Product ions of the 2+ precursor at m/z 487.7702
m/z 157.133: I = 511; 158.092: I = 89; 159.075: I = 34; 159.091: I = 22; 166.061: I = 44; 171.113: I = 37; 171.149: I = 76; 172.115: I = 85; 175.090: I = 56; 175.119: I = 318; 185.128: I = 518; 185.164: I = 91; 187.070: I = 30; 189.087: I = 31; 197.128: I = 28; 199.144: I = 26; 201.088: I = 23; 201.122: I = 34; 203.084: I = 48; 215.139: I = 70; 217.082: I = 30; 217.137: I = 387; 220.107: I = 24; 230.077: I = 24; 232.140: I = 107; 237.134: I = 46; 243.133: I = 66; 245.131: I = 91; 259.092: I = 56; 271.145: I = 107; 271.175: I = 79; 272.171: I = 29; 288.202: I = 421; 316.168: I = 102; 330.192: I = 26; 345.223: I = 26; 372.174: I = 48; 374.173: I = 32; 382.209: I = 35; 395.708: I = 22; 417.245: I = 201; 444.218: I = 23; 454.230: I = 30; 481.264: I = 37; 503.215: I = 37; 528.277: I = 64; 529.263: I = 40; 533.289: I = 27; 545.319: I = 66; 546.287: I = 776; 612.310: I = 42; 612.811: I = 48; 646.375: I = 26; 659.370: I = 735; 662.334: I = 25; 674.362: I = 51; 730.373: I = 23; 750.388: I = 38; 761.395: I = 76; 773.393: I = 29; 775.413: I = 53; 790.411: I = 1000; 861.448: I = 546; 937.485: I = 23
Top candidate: LAMIEELR (confidence 0.99)
Modified residues: none
Chemical formula: C42H75N11O13S
Error: -0.8 ppm
Share of listed intensity explained: 80%
Bonds covered: 7 of 7
Protein's organism: Ruegeria pomeroyi
Precursor neutral mass: 973.526 Da
Peak annotations: 175.119 (y1), 288.202 (y2), 417.245 (y3), 546.287 (y4), 659.370 (y5), 330.192 (y5++), 790.411 (y6), 395.708 (y6++), 861.448 (y7), 185.128 (b2), 316.168 (b3), 158.092 (y1-NH3), 271.175 (y2-NH3), 528.277 (y4-H2O), 529.263 (y4-NH3), 157.133 (a2), 175.090 (internal-AM-CO), 203.084 (internal-AM), 215.139 (internal-IE-CO), 217.137 (internal-MI-CO), 243.133 (internal-IE), 245.131 (internal-MI), 259.092 (internal-EE), 372.174 (internal-IEE), 374.173 (internal-MIE), 503.215 (internal-MIEE)

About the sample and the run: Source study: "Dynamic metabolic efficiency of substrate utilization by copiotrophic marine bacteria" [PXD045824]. The study covers Alteromonas macleodii and Ruegeria pomeroyi DSS-3. Experimental condition: strain: DSS-3; material: cells; medium: acetate. The enzyme used for digestion was trypsin. What were the spectra measured on? Orbitrap Fusion.